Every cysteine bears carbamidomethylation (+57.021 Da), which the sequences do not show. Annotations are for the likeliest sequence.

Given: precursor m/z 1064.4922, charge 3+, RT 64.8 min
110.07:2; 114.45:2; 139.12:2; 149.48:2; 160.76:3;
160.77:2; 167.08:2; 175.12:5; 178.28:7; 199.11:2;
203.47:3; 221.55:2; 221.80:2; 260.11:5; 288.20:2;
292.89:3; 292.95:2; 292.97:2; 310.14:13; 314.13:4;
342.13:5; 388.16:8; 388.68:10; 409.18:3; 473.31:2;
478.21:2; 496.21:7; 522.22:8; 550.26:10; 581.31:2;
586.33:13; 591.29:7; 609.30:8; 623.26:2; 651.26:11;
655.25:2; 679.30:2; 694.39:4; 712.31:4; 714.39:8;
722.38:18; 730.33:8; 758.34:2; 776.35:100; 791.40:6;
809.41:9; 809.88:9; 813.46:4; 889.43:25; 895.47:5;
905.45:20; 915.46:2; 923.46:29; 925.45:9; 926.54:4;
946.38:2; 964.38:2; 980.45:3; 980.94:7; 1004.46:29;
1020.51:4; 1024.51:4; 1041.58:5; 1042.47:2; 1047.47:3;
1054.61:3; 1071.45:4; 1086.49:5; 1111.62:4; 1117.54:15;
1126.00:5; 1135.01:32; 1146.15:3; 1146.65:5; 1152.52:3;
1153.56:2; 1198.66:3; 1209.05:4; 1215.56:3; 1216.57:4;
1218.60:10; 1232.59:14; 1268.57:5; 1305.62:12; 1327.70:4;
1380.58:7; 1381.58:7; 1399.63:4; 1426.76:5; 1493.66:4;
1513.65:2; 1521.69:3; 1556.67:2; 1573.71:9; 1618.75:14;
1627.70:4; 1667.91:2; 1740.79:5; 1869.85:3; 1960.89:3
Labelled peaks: {"H immonium": 110.07, "y1": 175.12, "internal PPD": 310.14, "internal EPS": 314.13, "internal PDE": 342.13, "y8²⁺": 388.68, "b4": 409.18, "b5-H2O": 478.21, "b5": 496.21, "internal PPDPD": 522.22, "y6": 550.26, "a6": 581.31, "b6-H2O": 591.29, "b6": 609.30, "internal PPDPDE": 651.26, "internal PDEPSE": 655.25, "y7": 679.30, "a7": 694.39, "b7": 722.38, "y8-H2O": 758.34, "y8": 776.35, "b8-H2O": 791.40, "b8": 809.41, "y16²⁺": 809.88, "y9": 889.43, "a9": 895.47, "b9-H2O": 905.45, "b9": 923.46, "y19²⁺": 980.45, "y10": 1004.46, "b10": 1020.51, "y21²⁺": 1086.49, "y22-H2O²⁺": 1126.00, "y22²⁺": 1135.01, "b12-NH3": 1215.56, "b12-NH3 isotope": 1216.57, "y12": 1218.60, "b12": 1232.59, "y13": 1305.62, "y15": 1521.69, "b15-NH3": 1556.67, "b15": 1573.71, "y16": 1618.75}
Peptide: GDVHSLLSNPPDPDEPSESTLDIPEGGSSSR
How sure: high, 99%
Other contenders: -
PTMs: none
Molecular formula: C132H207N37O55
Calculated mass: 3190.4538 Da
Cleavages seen: 18 of 30
Species: Homo sapiens
Precursor neutral mass: 3190.455 Da
Residues the ladder does not order: G1-H4, P11-D12, P13-E15, S17-E18, T20-L21, G26-S30

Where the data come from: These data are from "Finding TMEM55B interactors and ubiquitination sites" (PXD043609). Sample organism: Homo sapiens. Conditions of this sample: strain: U2OS; material: cells; genotype: overexpression of TMEM55B-GFP; extract: GFP immunoprecipitation, gel bands. The protease here was trypsin. The instrument in this experiment was Orbitrap Fusion Lumos; ions were fragmented by HCD.